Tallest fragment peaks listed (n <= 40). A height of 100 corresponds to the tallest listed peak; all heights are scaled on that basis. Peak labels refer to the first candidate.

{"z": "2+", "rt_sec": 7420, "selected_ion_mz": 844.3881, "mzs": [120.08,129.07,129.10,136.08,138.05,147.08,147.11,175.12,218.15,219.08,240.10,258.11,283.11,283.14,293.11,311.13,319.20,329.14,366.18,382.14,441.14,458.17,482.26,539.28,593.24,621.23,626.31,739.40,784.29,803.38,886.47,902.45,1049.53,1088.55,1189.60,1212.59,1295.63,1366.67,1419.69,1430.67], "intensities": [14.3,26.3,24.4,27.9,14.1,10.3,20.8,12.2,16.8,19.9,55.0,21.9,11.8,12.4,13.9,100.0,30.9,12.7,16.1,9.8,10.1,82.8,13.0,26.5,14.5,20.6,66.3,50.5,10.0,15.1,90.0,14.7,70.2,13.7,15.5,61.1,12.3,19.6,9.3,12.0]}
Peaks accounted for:
147.11 → y1 +K
218.15 → y2 +A
319.20 → y3 +T
482.26 → y4 +Y
539.28 → y5 +G
626.31 → y6 +S
739.40 → y7 +L
886.47 → y8 +F
1049.53 → y9 +Y
1212.59 → y10 +Y
1430.67 → y12 +AM[Oxidation]
258.11 → b2 +EQ
329.14 → b3 +A
129.10 → y1-H2O
1295.63 → y11-CH4SO
1366.67 → y12-CH4SO
240.10 → b2-H2O
311.13 → b3-H2O
458.17 → b4-H2O
621.23 → b5-H2O
784.29 → b6-H2O
219.08 → int AM[Oxidation]
382.14 → int AM[Oxidation]Y
120.08 → immonium F
136.08 → immonium Y
Ranked matches:
1. EQAM[Oxidation]YYFLSGYTAK, 0.99
Modified residues: oxidation on M4; Molecular formula: C78H110N16O24S; Share of listed intensity explained: 81%; Bonds covered: 12 of 13; Order taken from the database: E1-Q2

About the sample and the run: Conditions of this sample: organism: microbial mat metagenome (Epsilon- and Gammaproteobacteria); material: filamentous microbial biofilm; setting: shallow-water marine gas vent, about 3 m depth; extract: total protein, Laemmli buffer and urea, in-gel trypsin digest; method: label-free nanoLC-MS/MS, C18, Q Exactive HF, data-dependent acquisition. For digestion, trypsin was used.